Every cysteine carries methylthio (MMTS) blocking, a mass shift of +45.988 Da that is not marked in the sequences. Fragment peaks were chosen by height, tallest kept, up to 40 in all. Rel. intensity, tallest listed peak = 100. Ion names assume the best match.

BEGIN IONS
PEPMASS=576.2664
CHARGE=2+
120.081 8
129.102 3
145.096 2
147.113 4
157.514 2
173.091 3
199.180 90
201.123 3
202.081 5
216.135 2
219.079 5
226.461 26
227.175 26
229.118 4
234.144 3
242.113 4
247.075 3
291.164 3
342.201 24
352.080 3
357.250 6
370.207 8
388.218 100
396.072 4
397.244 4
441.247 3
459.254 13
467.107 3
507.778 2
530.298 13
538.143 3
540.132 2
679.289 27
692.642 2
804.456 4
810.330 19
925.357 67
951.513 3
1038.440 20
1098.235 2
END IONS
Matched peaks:
  147.11 y1 +K
  234.14 y2 +S
  291.16 y3 +G
  388.22 y4 +P
  459.25 y5 +A
  530.30 y6 +A
  679.29 y7 +C
  810.33 y8 +M
  925.36 y9 +D
  1038.44 y10 +L
  227.18 b2 +IL
  342.20 b3 +D
  129.10 y1-18
  216.14 y2-18
  370.21 y4-18
  441.25 y5-18
  199.18 a2
  201.12 LD-28 internal
  219.08 DM-28 internal
  229.12 LD internal
  242.11 PGS internal
  247.08 DM internal
  352.08 MCA internal
  396.07 DMC internal
  467.11 DMCA internal
Top hit: ILDMCAAPGSK
Assignment confidence: high
Molecular formula: C47H82N12O15S3
Theoretical neutral mass: 1150.5185 Da
Mass error: -0.2 ppm
Bonds covered: 10 of 10
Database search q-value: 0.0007
Protein: RNA cytosine C(5)-methyltransferase NSUN2 (NSUN2, Q08J23)
Residues: 180-190
Neutral mass: 1150.518 Da
Residues the ladder does not order: none

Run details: The sample material stems from Homo sapiens. The sample: strain: HEK293T; material: whole-cell lysate; extract: none (whole-cell digest); pool: Control-PEROXO and HA-PEROXO cells combined, high pH fractionated. Enzymatic digestion was performed using trypsin. Instrument: Q Exactive HF-X.